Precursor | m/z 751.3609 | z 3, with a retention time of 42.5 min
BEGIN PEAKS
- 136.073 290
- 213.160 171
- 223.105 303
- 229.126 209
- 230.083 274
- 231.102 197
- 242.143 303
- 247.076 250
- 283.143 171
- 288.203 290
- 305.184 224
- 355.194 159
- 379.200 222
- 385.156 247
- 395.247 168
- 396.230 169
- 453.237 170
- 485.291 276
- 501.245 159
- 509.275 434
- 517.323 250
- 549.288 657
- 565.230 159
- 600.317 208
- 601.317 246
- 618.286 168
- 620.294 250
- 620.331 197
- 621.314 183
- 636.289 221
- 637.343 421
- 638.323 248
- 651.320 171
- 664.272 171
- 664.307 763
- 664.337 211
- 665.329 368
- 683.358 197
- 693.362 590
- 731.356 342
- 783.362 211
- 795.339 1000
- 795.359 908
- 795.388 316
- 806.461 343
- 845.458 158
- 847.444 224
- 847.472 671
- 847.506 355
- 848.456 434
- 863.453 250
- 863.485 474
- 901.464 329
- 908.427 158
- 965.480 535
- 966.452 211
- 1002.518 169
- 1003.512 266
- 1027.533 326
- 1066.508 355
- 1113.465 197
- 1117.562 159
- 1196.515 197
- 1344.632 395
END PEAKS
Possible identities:
1. LVYM[+15.9949]GLLGYC[+57.0215]TGLMDNM[+15.9949]LR (99%)
Formula: C97H158N24O29S4
Calculated monoisotopic mass: 2251.0509 Da
Intensity explained: 31%
Backbone bonds with an ion: 10 of 18
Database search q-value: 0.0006
Protein's organism: Mus musculus
Precursor neutral mass: 2251.061 Da
Ions assigned:
288.203 → y2 +LR
549.288 → y4 +NM[+15.9949]
664.307 → y5 +D
795.339 → y6 +M
908.427 → y7 +L
1066.508 → y9 +TG
213.160 → b2 +LV
693.362 → b6
806.461 → b7 +L
863.485 → b8 +G
1344.632 → b12
731.356 → y6-CH4SO
845.458 → b8-H2O
136.073 → imm(Y)

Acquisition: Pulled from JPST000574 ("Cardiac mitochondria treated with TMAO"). The biological source of the sample is Mus musculus. The sample: run type: fraction series; material: cardiac mitochondria; extract: SDS-PAGE in-gel tryptic digest. The proteins underwent trypsin digestion. Instrument of acquisition: TripleTOF 5600.